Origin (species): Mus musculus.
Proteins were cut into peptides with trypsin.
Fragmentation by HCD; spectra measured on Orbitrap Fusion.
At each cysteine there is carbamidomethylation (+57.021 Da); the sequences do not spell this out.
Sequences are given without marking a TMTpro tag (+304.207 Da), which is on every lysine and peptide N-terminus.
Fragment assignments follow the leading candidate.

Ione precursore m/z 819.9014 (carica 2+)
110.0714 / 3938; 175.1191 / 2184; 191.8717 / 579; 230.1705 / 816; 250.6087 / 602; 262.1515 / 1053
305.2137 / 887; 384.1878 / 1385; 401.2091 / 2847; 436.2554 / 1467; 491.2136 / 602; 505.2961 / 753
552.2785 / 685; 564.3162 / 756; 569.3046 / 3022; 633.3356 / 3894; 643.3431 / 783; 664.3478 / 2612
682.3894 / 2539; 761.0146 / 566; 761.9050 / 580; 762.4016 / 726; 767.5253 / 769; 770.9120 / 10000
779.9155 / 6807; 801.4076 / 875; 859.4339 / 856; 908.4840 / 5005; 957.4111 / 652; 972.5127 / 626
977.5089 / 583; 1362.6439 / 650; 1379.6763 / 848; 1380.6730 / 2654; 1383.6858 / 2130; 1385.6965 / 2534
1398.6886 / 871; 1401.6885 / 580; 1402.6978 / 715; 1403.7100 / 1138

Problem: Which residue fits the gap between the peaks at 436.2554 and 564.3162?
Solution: That is a gap of 128.0608, so it matches glutamine (Q) (residue mass 128.0586).

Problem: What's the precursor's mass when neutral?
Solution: It is 1637.788 Da, since (m/z − 1.00728) × 2 gives that value.

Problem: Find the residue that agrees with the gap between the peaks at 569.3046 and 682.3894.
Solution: The interval measures 113.0848 and matches leucine or isoleucine (L/I), residue mass 113.0841.

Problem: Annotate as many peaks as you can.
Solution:
m/z 175.1191: y1
m/z 569.3046: y5
m/z 682.3894: y6
m/z 908.4840: y8
m/z 436.2554: b1
m/z 564.3162: b2
m/z 957.4111: b5
m/z 384.1878: y3-NH3
m/z 552.2785: y5-NH3
m/z 977.5089: y9-H3PO4
m/z 633.3356: b3-H3PO4
m/z 859.4339: b5-H3PO4
m/z 972.5127: b6-H3PO4
m/z 770.9120: precursor-H3PO4²⁺
m/z 305.2137: tag ion

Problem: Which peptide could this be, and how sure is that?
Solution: MQS[Phospho]PELPAPER
Est. probability: 99%
Competing matches: n/a

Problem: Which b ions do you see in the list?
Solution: b1, b2 and b5.

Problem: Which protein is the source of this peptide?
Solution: Protein scribble homolog (Scrib, Q80U72), residues 1483 to 1493.

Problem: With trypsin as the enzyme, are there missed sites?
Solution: The peptide contains none.

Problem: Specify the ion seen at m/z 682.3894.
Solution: m/z 682.3894 represents y6, namely the last 6 residues (LPAPER), charge 1+.